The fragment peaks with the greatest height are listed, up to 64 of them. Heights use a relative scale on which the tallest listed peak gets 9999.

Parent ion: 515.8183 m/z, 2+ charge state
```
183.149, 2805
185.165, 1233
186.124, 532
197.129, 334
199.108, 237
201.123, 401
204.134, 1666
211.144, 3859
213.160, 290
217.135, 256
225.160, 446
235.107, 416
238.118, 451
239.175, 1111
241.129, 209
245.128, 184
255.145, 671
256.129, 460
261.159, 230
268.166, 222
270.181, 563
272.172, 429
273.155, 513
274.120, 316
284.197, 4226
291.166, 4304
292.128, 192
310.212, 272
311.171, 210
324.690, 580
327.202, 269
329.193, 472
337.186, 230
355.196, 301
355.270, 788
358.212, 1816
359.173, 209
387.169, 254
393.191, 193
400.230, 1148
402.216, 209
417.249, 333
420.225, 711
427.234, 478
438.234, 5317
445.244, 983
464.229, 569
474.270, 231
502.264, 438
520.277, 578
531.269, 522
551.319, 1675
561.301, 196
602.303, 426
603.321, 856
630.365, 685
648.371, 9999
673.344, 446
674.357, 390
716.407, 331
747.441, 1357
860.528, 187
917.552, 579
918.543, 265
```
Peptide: LGLVPLFSGK 99%
Error: -0.2 ppm
Explained intensity: 75%
Bond coverage: 8 of 9
Protein's organism: Leishmania mexicana
Matched peaks:
* 204.13 = y2
* 291.17 = y3
* 438.23 = y4
* 551.32 = y5
* 648.37 = y6
* 324.69 = y6++
* 747.44 = y7
* 860.53 = y8
* 917.55 = y9
* 284.20 = b3
* 186.12 = y2-H2O
* 273.16 = y3-H2O
* 420.23 = y4-H2O
* 630.37 = y6-H2O
* 183.15 = internal-PL-CO
* 185.17 = internal-LV-CO
* 197.13 = internal-VP
* 211.14 = internal-PL
* 213.16 = internal-LV
* 235.11 = internal-FS
* 261.16 = internal-LF
* 270.18 = internal-GLV
* 274.12 = internal-FSG-H2O
* 292.13 = internal-FSG
* 310.21 = internal-LVP
* 358.21 = internal-PLF
* 445.24 = internal-PLFS
* 502.26 = internal-PLFSG

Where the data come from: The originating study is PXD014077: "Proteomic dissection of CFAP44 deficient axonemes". Sample species: Leishmania mexicana MHOM/GT/2001/U1103. Sample details: strain: MHOM/GT/2001/U1103 Cas9 T7; material: flagellar skeletons (axonemes) of promastigotes; genotype: parental (Cas9 T7); extract: detergent- and salt-insoluble flagellar skeleton fraction. Proteins were digested with trypsin. Peptides were fragmented with HCD and the spectra were recorded on Q Exactive.